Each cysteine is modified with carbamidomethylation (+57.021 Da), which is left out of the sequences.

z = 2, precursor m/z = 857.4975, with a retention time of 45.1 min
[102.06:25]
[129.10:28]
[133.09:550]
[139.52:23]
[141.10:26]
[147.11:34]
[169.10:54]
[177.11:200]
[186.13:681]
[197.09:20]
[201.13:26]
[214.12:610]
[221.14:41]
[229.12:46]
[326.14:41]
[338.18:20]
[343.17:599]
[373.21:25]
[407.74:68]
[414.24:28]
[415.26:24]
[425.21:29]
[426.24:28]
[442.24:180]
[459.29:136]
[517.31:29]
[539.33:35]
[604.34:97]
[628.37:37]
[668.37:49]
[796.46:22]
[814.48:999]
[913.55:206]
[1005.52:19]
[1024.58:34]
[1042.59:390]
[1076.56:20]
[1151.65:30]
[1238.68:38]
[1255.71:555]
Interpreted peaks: no ion series assigned
Top candidate: not identified
Observed mass: 1712.980 Da

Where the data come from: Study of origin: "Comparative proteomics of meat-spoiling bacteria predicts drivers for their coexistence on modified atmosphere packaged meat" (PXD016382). Conditions of this sample: material: bacterial cells; medium: meat simulation medium; time: exponential growth phase. The protease here was trypsin. Acquisition details: instrument Q Exactive HF-X, fragmentation HCD.